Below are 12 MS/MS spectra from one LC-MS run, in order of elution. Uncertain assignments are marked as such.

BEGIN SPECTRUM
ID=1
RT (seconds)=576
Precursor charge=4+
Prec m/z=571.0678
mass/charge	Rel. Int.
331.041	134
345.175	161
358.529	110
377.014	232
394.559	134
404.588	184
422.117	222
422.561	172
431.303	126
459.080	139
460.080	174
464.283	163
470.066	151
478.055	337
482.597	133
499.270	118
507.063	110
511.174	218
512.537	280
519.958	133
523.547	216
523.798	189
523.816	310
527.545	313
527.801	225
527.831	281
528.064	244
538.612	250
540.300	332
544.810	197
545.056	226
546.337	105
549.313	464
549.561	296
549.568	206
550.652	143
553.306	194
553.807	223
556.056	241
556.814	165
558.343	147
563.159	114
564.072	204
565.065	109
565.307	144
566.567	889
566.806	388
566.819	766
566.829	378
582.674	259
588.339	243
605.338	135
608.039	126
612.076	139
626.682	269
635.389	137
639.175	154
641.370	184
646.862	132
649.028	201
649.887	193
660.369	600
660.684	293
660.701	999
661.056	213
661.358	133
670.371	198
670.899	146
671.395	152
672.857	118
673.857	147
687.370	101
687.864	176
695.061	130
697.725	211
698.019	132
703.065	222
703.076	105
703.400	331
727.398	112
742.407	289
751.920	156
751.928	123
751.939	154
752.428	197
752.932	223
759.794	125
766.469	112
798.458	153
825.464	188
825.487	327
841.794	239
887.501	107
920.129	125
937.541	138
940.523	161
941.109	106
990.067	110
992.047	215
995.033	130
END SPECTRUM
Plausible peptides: {"SSKTDLFYERKKYGFKKR": "very high"}
Cleavages seen: 10 of 17
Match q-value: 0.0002
Fragment matches: y3 at 431.303, y16^4+ at 527.545, y16^4+ M+1 at 527.801, y8^2+ at 527.831, y12^3+ at 550.652, precursor-H2O^4+ at 566.567, precursor-NH3^4+ at 566.806, precursor-H2O^4+ M+1 at 566.819, y13^3+ at 588.339, y14^3+ at 626.682, y5 at 635.389, y15^3+ at 660.369, y15^3+ M+1 at 660.701, y16^3+ at 703.065, y16^3+ M+1 at 703.400, b12^2+ at 742.407, y11^2+ at 751.928, y11^2+ M+1 at 752.428, y11^2+ M+2 at 752.932, y6 at 798.458, y12^2+ at 825.464

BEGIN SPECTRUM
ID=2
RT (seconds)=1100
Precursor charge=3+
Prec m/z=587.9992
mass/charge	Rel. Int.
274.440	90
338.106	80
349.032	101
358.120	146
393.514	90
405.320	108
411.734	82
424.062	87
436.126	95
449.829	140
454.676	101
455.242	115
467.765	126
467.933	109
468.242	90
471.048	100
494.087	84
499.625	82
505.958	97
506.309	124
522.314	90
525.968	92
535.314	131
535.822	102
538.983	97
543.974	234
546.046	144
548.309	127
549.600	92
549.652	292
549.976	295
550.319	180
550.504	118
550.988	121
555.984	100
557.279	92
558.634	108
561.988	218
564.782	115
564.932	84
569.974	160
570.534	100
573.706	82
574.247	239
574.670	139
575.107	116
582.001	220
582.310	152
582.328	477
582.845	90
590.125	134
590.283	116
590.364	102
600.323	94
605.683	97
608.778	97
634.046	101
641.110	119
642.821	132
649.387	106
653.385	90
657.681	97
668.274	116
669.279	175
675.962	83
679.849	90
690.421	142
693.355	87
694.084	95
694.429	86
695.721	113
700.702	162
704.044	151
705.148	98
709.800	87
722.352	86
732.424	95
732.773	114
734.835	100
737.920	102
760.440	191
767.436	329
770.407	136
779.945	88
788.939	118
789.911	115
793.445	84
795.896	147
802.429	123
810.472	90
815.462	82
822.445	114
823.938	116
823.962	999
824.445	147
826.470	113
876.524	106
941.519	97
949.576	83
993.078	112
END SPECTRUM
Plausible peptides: {"[+42.0106]-AEDIKTKIKNYKTAP": "moderate"}
Fragment matches: b3 at 358.120, y8^2+ at 467.765, b9^2+ at 535.314, precursor-H2O^3+ at 582.001, precursor-NH3^3+ at 582.328, y6 at 693.355, y12-NH3^2+ at 694.429, b12^2+ at 737.920, y13^2+ at 760.440, b14-NH3^2+ at 815.462, b14^2+ at 823.962, b8 at 941.519

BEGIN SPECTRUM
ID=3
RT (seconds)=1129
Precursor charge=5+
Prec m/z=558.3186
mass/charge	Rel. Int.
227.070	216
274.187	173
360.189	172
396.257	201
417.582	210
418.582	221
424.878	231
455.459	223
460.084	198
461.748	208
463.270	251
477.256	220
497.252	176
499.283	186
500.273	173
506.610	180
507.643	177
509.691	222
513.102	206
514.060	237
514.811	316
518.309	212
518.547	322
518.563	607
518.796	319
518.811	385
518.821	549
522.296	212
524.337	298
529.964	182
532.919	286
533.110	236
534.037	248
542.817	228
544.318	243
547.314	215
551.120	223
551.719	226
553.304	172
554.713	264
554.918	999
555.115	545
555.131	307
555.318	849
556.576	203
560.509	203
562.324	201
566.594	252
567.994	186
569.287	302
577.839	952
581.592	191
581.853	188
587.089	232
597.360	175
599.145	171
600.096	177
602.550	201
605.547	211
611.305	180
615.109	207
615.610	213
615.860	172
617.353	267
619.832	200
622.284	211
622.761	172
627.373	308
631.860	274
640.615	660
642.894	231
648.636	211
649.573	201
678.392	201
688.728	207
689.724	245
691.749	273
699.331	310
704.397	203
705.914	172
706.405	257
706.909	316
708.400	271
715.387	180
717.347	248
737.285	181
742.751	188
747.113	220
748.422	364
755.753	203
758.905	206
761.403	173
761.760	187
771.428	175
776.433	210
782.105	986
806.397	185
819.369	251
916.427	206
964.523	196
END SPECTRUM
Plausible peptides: {"EVSKTGDLRKVYGTVLSRHHHLVR": "high"}
Cleavages seen: 8 of 23
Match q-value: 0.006
Fragment matches: y2 at 274.187, y10^3+ at 418.582, y4 at 524.337, precursor-H2O^5+ at 554.713, precursor-NH3^5+ at 554.918, precursor-NH3^5+ M+1 at 555.115, precursor-NH3^5+ M+2 at 555.318, y9^2+ at 577.839, y10^2+ at 627.373, b7-H2O at 699.331, y12^2+ at 706.405, y12^2+ M+1 at 706.909, b7 at 717.347, y19^3+ at 748.422, b14-H2O^2+ at 758.905, y20^3+ at 782.105

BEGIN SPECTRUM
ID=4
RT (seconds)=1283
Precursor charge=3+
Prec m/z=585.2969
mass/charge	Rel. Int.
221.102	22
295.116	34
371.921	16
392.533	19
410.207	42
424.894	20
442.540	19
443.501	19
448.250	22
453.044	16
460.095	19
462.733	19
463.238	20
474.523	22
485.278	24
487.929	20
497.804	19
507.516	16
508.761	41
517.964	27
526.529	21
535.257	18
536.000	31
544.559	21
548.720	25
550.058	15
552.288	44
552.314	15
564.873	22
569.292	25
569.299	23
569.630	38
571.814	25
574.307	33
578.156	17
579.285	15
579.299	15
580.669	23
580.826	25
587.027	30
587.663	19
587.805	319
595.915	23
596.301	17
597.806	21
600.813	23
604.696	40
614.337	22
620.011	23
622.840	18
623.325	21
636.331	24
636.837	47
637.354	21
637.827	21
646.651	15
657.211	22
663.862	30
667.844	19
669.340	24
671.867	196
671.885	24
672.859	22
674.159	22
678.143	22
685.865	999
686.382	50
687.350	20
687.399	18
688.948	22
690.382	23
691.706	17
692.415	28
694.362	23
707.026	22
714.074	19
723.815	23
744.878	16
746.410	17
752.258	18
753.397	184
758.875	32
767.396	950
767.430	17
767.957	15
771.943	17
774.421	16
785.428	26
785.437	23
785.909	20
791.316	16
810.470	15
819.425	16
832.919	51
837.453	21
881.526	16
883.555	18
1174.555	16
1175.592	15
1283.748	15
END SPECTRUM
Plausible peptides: {"KGNYAERVGAGAPVYMA": "very high"}
Cleavages seen: 8 of 16
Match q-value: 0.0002
Fragment matches: b7^2+ at 410.207, b4 at 463.238, b11^2+ at 552.288, precursor-H2O^3+ at 579.285, b12^2+ at 587.805, b13^2+ at 636.331, y13-NH3^2+ at 637.827, b14^2+ at 685.865, b15-NH3^2+ at 758.875, b15^2+ at 767.396, b7 at 819.425, b16^2+ at 832.919

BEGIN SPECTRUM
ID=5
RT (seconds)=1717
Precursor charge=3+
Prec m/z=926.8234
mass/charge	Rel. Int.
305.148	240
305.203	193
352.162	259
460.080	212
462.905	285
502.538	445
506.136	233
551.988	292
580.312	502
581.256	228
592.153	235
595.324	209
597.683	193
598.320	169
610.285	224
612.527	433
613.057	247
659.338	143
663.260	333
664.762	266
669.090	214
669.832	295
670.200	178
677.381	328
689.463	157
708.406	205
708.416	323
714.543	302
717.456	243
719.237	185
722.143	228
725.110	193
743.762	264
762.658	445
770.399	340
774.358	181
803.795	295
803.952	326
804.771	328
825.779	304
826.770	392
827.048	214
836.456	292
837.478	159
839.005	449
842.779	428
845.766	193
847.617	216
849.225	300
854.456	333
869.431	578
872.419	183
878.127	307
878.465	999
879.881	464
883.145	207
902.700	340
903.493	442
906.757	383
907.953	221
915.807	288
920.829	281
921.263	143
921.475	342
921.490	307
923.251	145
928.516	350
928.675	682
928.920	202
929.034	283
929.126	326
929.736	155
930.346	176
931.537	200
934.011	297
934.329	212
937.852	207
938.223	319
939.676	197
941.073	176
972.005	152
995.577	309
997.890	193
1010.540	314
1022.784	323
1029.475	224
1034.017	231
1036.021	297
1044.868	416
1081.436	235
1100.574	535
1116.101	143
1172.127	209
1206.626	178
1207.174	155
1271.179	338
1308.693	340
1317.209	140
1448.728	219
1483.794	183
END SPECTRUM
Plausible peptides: {"[-17.0265]-QKEATTEQQLRELFEKQKFKSAQ": "high"}
Cleavages seen: 6 of 22
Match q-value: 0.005
Fragment matches: y3 at 305.148, y5 at 580.312, y11^2+ at 677.381, y6 at 708.406, y7 at 836.456, b15^2+ at 907.953, precursor-H2O^3+ at 920.829, b16^2+ at 972.005, b17^2+ at 1036.021

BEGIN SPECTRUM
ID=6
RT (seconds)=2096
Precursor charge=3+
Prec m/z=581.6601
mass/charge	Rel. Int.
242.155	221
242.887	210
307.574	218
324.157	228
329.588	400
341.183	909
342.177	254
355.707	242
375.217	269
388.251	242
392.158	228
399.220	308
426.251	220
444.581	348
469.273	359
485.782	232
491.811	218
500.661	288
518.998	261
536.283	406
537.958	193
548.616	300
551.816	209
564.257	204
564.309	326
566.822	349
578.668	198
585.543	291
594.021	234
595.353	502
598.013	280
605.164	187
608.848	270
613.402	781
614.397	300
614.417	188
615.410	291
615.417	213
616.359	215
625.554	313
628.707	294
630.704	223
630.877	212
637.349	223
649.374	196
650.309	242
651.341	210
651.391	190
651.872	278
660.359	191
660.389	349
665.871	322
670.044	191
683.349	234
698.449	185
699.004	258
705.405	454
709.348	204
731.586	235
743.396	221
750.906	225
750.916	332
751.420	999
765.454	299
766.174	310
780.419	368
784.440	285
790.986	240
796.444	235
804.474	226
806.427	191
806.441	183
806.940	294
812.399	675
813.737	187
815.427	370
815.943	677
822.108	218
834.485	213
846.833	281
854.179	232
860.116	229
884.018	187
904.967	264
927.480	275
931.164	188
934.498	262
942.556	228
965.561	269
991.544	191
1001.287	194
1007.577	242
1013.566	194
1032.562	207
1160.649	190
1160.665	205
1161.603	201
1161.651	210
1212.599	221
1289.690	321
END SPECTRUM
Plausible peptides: {"IEGLDIHFIHVKPPQ": "high"}
Cleavages seen: 8 of 14
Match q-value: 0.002
Fragment matches: y3-NH3 at 324.157, y3 at 341.183, y4 at 469.273, y9^2+ at 551.816, y11^2+ at 665.871, y6 at 705.405, y13^2+ at 750.916, y14-H2O^2+ at 806.441, y14-NH3^2+ at 806.940, y14^2+ at 815.427, y8 at 965.561

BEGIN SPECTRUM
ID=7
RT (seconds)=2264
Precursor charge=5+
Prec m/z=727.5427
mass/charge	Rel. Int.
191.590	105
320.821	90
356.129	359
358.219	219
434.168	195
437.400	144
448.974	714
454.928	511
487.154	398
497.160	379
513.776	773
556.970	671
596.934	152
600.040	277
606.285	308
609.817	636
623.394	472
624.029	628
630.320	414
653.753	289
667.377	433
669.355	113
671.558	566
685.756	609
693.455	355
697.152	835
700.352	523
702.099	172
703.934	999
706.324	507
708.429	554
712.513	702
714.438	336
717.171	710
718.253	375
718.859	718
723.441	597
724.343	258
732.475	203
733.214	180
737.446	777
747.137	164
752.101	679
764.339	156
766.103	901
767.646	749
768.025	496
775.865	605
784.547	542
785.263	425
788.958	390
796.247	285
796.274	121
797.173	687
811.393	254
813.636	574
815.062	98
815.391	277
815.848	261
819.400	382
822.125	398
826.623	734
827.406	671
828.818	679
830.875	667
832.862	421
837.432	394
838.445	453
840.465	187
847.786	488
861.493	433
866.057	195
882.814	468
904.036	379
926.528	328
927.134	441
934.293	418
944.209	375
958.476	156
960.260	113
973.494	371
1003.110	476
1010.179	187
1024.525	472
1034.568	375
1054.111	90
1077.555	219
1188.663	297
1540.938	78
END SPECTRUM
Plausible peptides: not identified

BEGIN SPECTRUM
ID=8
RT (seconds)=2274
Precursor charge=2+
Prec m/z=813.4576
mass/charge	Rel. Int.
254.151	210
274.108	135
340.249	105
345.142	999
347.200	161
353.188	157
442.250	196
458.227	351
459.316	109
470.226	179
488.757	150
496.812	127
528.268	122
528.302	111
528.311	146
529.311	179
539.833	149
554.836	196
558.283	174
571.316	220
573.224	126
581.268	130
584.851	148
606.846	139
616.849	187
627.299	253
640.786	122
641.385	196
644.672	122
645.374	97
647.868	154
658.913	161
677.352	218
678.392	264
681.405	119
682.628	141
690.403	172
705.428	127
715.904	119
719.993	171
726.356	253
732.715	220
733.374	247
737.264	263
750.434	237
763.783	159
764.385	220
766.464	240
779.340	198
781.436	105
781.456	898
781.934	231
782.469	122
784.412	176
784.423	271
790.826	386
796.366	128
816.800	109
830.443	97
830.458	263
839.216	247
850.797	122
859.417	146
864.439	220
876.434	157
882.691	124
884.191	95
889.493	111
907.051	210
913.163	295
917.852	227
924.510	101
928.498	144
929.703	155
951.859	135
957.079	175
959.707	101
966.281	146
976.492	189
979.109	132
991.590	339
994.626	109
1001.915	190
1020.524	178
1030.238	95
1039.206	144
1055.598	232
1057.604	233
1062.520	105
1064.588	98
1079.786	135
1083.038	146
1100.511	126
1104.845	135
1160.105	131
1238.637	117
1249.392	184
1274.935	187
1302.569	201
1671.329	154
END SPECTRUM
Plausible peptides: {"[+42.0106]-SSGALLPKPQM[+15.9949]RGLL": "high"}
Cleavages seen: 6 of 14
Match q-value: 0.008
Fragment matches: b3 at 274.108, b4 at 345.142, b5 at 458.227, y9^2+ at 528.302, b6 at 571.316, y10^2+ at 584.851, y11^2+ at 641.385, y13^2+ at 705.428, y7-CH4SO at 766.464, precursor-CH4SO^2+ at 781.456, y7 at 830.458, y9 at 1055.598

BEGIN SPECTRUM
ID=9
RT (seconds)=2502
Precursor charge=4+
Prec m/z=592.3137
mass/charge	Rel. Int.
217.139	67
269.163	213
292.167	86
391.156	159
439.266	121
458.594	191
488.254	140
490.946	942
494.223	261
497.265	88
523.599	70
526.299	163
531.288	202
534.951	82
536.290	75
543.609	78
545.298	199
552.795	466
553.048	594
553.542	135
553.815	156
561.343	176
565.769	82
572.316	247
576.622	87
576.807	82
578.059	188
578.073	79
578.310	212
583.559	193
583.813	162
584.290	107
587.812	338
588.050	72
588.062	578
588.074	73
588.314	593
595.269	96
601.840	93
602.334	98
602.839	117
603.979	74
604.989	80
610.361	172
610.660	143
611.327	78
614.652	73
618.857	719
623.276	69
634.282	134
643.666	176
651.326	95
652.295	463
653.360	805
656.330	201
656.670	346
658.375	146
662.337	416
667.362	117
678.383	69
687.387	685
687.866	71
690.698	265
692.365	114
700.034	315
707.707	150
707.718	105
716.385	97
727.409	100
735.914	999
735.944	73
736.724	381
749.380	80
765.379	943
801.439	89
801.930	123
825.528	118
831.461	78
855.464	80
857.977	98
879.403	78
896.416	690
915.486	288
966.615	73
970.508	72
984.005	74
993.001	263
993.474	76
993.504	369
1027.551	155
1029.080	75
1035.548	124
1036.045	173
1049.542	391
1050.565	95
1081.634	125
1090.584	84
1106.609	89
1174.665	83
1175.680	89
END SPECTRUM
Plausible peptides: {"GTSYKDLMPHDLARAALSGLLH": "very high"}
Cleavages seen: 16 of 21
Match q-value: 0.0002
Fragment matches: y2 at 269.163, int YK at 292.167, y4 at 439.266, y13^3+ at 458.594, int KDLM at 488.254, y14^3+ at 490.946, int SYKD at 494.223, y5 at 526.299, y20^4+ at 552.795, y20^4+ M+1 at 553.048, y11^2+ at 561.343, b10^2+ at 565.769, y16^3+ at 572.316, b16^3+ at 576.622, y21^4+ at 578.059, y21^4+ M+1 at 578.310, precursor-H2O^4+ at 587.812, precursor-NH3^4+ at 588.050, precursor-H2O^4+ M+1 at 588.062, precursor-H2O^4+ M+2 at 588.314, y17^3+ at 610.660, y12^2+ at 618.857, b11^2+ at 623.276, b6-H2O at 634.282, b6 at 652.295, y18^3+ at 653.360, b19^3+ at 662.337, y13-H2O^2+ at 678.383, y13^2+ at 687.387, b20^3+ at 700.034, y19^3+ at 707.718, y14^2+ at 735.914, y20^3+ at 736.724, b7 at 765.379, y15^2+ at 801.439, y16^2+ at 857.977, b8 at 896.416, y17^2+ at 915.486, b19-H2O^2+ at 984.005, b19^2+ at 993.001, b9 at 993.474, b19^2+ M+1 at 993.504, b20^2+ at 1049.542

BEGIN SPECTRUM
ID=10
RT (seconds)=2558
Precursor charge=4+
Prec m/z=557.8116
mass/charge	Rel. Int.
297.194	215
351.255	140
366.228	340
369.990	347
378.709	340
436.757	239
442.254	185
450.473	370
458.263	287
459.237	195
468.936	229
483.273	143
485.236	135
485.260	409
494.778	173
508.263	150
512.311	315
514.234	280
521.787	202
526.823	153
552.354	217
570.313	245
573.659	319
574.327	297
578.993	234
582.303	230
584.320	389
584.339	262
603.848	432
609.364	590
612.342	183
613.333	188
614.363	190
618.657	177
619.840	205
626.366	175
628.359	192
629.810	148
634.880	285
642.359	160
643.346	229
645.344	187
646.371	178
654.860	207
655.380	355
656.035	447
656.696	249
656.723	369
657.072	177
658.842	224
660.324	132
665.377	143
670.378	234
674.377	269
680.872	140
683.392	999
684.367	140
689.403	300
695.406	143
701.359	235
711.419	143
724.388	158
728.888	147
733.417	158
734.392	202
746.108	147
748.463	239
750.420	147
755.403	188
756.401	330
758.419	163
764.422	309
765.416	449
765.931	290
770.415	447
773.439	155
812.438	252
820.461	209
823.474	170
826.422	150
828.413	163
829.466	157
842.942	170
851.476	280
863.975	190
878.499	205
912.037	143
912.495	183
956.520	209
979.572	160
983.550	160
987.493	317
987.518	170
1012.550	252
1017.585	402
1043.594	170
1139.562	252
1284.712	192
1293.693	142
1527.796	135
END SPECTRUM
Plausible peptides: {"TFVHVVPAKPEGTFKLVDML": "high"}
Cleavages seen: 6 of 19
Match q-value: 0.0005
Fragment matches: y4-H2O at 459.237, b4 at 485.260, b5 at 584.320, b18^3+ at 656.035, b6-H2O at 665.377, y12-NH3^2+ at 680.872, b6 at 683.392, y14-H2O^2+ at 764.422, y14^2+ at 773.439, b8 at 851.476, y16-NH3^2+ at 863.975, b9 at 979.572, b18^2+ at 983.550, y14-H2O at 1527.796

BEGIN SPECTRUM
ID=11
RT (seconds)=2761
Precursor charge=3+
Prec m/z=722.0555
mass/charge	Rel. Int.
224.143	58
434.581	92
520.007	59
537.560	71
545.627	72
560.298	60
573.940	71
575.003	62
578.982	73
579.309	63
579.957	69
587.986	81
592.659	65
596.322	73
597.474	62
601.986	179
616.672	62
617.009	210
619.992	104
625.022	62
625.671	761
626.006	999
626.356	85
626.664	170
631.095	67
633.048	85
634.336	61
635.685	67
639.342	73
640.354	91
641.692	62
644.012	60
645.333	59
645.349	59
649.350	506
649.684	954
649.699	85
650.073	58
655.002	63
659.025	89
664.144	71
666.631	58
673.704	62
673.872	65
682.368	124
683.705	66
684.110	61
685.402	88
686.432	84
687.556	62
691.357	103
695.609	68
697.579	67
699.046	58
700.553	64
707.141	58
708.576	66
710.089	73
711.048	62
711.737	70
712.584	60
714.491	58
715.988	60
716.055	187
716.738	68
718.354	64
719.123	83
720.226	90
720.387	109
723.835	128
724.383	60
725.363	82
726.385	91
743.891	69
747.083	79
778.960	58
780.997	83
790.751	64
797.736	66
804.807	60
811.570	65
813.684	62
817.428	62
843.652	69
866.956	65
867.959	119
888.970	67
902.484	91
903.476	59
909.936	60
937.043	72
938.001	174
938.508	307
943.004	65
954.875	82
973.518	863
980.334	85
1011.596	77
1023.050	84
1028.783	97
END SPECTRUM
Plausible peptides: {"[+42.0106]-AKFIRNFAEKAPSMVAAAVT": "moderate"}
Fragment matches: b2-H2O at 224.143, b9^2+ at 560.298, precursor-H2O^3+ at 716.055, b14^2+ at 817.428, b15^2+ at 866.956, b16^2+ at 902.484, b17^2+ at 938.001, b17^2+ M+1 at 938.508, b18^2+ at 973.518, b19^2+ at 1023.050

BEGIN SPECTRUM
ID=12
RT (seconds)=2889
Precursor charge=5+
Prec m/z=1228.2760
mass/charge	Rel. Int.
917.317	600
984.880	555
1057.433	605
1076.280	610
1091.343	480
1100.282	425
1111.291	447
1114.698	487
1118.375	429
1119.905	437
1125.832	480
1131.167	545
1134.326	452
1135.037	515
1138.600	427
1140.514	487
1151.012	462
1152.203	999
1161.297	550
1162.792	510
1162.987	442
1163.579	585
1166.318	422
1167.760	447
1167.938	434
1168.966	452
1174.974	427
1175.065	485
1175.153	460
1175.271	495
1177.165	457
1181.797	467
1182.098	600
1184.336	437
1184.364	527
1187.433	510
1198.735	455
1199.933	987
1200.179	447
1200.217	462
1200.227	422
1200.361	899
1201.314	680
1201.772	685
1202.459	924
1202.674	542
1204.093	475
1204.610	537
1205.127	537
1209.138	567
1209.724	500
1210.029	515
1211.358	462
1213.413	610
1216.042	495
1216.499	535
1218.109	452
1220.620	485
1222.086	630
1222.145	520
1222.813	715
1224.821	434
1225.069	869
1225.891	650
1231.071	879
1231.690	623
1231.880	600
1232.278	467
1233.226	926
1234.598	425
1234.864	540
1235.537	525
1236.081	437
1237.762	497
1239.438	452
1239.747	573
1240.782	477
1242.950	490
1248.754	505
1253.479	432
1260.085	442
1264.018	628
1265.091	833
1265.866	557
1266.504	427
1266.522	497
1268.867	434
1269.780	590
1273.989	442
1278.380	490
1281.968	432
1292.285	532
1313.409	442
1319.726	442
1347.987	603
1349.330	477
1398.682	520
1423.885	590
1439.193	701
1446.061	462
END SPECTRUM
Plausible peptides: no peptide assigned

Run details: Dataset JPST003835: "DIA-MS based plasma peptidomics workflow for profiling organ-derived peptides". The biological material was derived from Mus musculus. Conditions of this sample: material: liver; extract: endogenous peptide extract. The spectra come from peptides that were not subjected to protease digestion. The instrument was timsTOF HT.